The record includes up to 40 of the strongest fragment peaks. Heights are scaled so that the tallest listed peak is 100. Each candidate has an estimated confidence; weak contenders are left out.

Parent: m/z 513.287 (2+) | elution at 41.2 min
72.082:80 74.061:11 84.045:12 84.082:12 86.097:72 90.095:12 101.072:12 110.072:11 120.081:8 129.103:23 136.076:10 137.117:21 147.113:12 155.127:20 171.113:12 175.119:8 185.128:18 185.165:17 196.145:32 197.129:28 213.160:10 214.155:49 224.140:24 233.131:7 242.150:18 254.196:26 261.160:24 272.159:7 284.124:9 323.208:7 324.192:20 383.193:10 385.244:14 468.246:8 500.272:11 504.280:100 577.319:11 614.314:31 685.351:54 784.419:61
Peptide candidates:
  QIVANDLSR[Label:13C(6)15N(4)] - 99%
Modifications: a heavy SILAC label on R9
Chemical formula: C36[13C]6H74N10[15N]4O15
Explained intensity: 67%
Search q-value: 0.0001
Source protein: tRNA (guanine(26)-N(2))-dimethyltransferase (Trm1, Q9VK89)
Protein's organism: Drosophila melanogaster
Residues the ladder does not order: Q1-I2
Annotated peaks: [(72.082, "imm. V"), (84.045, "imm. Q-NH3"), (86.097, "imm. L/I"), (101.072, "a1"), (171.113, "internal-VA"), (185.128, "y1"), (185.165, "internal-IV-CO"), (213.160, "internal-IV"), (214.155, "a2"), (224.140, "b2-H2O"), (242.150, "b2"), (272.159, "y2"), (323.208, "b3-H2O"), (324.192, "b3-NH3"), (385.244, "y3"), (500.272, "y4"), (504.280, "p-H2O(2+)"), (614.314, "y5"), (685.351, "y6"), (784.419, "y7")]

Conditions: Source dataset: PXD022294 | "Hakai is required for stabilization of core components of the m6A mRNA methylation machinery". Biological source: Drosophila melanogaster. The sample: strain: S2R+; material: cells; silac mix: Hakai knockdown (heavy) vs lacZ control knockdown (light), forward. Digestion was done with trypsin. Fragmentation: HCD; instrument: Q Exactive Plus.